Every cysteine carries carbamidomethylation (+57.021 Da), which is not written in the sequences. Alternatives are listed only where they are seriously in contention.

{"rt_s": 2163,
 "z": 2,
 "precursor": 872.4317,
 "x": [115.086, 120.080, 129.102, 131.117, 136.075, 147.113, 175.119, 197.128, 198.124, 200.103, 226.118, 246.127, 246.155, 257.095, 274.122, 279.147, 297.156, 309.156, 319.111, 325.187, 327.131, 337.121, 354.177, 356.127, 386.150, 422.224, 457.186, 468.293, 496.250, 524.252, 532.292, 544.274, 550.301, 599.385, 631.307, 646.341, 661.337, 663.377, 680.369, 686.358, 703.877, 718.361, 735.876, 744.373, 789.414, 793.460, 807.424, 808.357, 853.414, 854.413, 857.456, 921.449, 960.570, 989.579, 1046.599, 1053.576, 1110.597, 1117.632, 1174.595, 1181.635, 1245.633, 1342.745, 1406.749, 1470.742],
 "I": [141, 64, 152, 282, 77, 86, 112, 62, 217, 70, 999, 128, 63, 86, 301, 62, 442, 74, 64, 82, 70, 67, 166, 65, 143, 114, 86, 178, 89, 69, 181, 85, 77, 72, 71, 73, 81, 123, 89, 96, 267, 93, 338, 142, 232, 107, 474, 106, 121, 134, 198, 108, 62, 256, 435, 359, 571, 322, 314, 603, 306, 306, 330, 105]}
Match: LCPQAGPVLM[Oxidation]EPIM[Oxidation]R
Confidence: very high
Alternative assignments: none close
Elemental formula: C74H126N20O22S3; Precursor mass error: -1.7 ppm; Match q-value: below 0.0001; Organism: Prevotella intermedia; Measured neutral mass: 1742.849 Da
Peak assignments: 175.119 [y1]; 532.292 [y4]; 661.337 [y5]; 921.449 [y7]; 1174.595 [y10]; 1245.633 [y11]; 1470.742 [y13]; 735.876 [y13++]; 274.122 [b2]; 468.293 [y4-CH4SO]; 744.373 [y6-CH4SO]; 857.456 [y7-CH4SO]; 1053.576 [y9-CH4SO]; 1110.597 [y10-CH4SO]; 1181.635 [y11-CH4SO]; 1406.749 [y13-CH4SO]; 703.877 [y13-CH4SO++]; 246.127 [a2]

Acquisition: Biological source: Prevotella intermedia ATCC 25611 = DSM 20706. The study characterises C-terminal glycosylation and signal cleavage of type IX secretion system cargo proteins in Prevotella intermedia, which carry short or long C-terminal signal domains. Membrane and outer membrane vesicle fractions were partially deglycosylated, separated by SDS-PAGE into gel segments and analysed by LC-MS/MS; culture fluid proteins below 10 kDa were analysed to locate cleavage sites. The sample: strain: ATCC 25611; medium: brain-heart infusion and tryptic soy broth with hemin, vitamin K and cysteine; time: 24 h growth. The digesting enzyme was trypsin. Run on Orbitrap Fusion Lumos.